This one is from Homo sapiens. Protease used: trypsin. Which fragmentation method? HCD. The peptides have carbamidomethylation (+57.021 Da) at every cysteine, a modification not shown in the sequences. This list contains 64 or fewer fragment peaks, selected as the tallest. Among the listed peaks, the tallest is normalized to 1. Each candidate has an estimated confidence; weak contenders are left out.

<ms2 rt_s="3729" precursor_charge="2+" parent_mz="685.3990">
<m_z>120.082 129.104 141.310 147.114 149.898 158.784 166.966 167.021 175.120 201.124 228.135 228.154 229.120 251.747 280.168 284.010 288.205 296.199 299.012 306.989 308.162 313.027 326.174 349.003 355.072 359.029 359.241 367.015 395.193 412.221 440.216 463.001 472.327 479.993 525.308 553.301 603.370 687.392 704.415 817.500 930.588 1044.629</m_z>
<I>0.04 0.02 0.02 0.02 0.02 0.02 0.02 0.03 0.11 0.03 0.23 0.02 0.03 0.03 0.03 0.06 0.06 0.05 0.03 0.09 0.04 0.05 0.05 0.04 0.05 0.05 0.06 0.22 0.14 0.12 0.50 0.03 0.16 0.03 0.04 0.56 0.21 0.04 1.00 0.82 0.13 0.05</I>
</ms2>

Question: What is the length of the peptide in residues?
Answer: 12 residues long.

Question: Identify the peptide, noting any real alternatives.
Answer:
* (pyro)-QTLNLITMLAIR (confidence 0.99)

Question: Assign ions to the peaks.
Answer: y1 at 175.12 | internal LN at 228.14 | y2 at 288.21 | b3-18 at 308.16 | b3 at 326.17 | y3 at 359.24 | a4 at 412.22 | b4 at 440.22 | y4 at 472.33 | a5 at 525.31 | b5 at 553.30 | y5 at 603.37 | y6-17 at 687.39 | y6 at 704.42 | y7 at 817.50 | y8 at 930.59 | y9 at 1044.63

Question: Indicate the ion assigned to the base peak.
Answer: That's y6 at m/z 704.415, in other words the last 6 residues (TMLAIR), charge 1+.